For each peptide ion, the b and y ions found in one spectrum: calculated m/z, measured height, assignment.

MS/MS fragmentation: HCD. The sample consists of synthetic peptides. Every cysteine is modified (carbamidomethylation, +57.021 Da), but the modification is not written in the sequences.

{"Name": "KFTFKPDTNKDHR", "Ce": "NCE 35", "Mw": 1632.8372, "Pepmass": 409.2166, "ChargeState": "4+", "mass": [156.593, 175.119, 214.106, 276.171, 278.154, 312.178, 328.162, 335.175, 377.218, 385.699, 427.205, 443.212, 453.565, 491.739, 502.588, 524.287, 555.300, 555.786, 629.320, 669.343, 679.844, 770.390, 885.417, 982.470], "height": [6, 32, 2, 14, 3, 100, 11, 3, 3, 11, 16, 10, 3, 36, 2, 5, 8, 8, 3, 6, 3, 10, 6, 13], "annotation": ["y2^2+", "y1", "y3^2+", "b2", "y4^2+", "y2", "y8^3+", "y5^2+", "b3", "y6^2+", "y3", "y7^2+", "y11^3+", "y8^2+", "y12^3+", "b4", "y4", "y9^2+", "y10^2+", "y5", "y11^2+", "y6", "y7", "y8"]}

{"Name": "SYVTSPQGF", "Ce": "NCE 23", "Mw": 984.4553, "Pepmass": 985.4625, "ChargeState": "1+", "mass": [223.108, 251.103, 350.171, 351.166, 448.219, 451.219, 535.251, 538.251, 635.304, 636.299, 735.367, 763.362, 820.384, 898.430], "height": [1, 1, 2, 1, 100, 1, 17, 3, 1, 13, 5, 4, 5, 1], "annotation": ["y2", "b2", "b3", "y3", "y4", "b4", "y5", "b5", "b6", "y6", "y7", "b7", "b8", "y8"]}

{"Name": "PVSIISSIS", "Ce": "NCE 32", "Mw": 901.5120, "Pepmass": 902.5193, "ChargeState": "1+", "mass": [197.128, 219.134, 284.160, 306.166, 393.198, 397.245, 506.282, 510.329, 597.361, 619.366, 684.393, 797.477], "height": [37, 4, 100, 2, 2, 76, 12, 21, 13, 2, 7, 5], "annotation": ["b2", "y2", "b3", "y3", "y4", "b4", "y5", "b5", "b6", "y6", "b7", "b8"]}

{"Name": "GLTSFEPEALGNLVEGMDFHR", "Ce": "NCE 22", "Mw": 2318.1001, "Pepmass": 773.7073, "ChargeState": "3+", "mass": [171.113, 175.119, 272.160, 506.261, 635.304, 842.909, 907.431, 980.965, 1024.481, 1075.005], "height": [19, 10, 25, 9, 11, 100, 45, 50, 28, 23], "annotation": ["b2", "y1", "b3", "b5", "b6", "y15^2+", "y16^2+", "y17^2+", "y18^2+", "y19^2+"]}